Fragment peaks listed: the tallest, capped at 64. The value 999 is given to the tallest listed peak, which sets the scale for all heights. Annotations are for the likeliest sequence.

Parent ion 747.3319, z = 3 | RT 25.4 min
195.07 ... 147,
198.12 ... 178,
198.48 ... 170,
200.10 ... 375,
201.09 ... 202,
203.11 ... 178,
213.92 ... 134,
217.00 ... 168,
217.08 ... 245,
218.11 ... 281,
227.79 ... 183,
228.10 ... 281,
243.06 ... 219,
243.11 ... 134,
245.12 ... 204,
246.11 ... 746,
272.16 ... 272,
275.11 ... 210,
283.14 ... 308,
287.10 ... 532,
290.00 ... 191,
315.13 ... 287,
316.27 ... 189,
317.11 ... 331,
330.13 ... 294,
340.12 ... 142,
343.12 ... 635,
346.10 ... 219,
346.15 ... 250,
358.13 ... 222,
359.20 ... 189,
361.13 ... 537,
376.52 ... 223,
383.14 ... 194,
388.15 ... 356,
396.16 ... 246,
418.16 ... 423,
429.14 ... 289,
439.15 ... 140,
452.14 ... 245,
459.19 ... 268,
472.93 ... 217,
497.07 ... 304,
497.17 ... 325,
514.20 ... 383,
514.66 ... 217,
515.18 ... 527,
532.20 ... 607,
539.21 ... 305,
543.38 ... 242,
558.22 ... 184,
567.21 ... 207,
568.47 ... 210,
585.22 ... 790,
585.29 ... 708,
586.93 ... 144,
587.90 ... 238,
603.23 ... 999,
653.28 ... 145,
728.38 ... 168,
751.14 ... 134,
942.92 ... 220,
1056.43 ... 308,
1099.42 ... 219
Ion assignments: y3 (359.20) | y5 (585.29) | b3 (246.11) | b4 (361.13) | b5 (418.16) | b6 (532.20) | b7 (603.23) | b3-H2O (228.10) | b4-H2O (343.12) | b6-H2O (514.20) | b6-NH3 (515.18) | b7-H2O (585.22) | b13-H2O (1099.42) | internal-NAP (283.14) | internal-DGN (287.10) | internal-TDGN (388.15)
Peptide: SGTDGNAPGDSASHGTGSVPESPR
ID confidence: very likely, 90%
Mods: none; Precursor mass error: +0.1 ppm; Bond coverage: 7 of 23; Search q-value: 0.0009; Neutral mass: 2238.974 Da; Residues whose order the peaks leave open: S1-T3, P8-V19, P20-E21, S22-R24

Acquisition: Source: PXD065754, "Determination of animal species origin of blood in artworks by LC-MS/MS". Sample conditions: extract: tryptic peptide digest. The proteins had been digested by trypsin. For these measurements the instrument was timsTOF HT.